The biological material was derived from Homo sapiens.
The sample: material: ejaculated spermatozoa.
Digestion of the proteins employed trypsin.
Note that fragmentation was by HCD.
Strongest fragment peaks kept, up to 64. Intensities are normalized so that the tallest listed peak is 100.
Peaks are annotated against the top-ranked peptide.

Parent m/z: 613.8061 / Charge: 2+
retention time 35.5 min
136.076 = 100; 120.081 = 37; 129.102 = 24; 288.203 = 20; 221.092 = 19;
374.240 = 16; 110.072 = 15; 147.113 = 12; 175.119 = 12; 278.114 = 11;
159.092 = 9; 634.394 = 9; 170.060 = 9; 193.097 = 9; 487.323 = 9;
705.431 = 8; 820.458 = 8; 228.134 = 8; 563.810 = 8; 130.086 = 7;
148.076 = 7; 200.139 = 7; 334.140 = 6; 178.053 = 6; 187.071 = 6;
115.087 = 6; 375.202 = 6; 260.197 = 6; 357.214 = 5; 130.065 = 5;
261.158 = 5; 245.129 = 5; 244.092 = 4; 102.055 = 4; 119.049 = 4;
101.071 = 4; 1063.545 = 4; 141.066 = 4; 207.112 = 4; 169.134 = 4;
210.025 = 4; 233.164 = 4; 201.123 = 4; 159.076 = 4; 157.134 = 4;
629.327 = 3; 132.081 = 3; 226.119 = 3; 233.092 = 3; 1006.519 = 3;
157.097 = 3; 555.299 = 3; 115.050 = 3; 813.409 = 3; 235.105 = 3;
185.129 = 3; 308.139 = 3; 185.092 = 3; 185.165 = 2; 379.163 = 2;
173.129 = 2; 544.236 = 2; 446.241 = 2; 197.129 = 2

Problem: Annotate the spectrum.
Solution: 136.076 imm Y | 120.081 imm F | 129.102 y1-H2O | 221.092 b2 | 374.240 y3 | 147.113 y1 | 278.114 b3 | 634.394 y5 | 193.097 a2 | 487.323 y4 | 705.431 y6 | 820.458 y7 | 228.134 IN internal | 130.086 y1-NH3 | 200.139 IN-CO internal | 334.140 N(+0.98)AF internal | 187.071 GE internal | 375.202 FIN internal | 260.197 y2 | 357.214 y3-NH3 | 261.158 FI internal | 244.092 GGE internal | 102.055 imm E | 1063.545 y10 | 233.164 FI-CO internal | 159.076 GE-CO internal | 1006.519 y9 | 115.050 GG internal | 446.241 AFIN internal

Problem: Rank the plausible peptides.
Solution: YGGEN(+0.98)AFINIK
Posterior probability: 99%

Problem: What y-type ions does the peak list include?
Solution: y1, y2, y3, y4, y5, y6, y7, y9 and y10.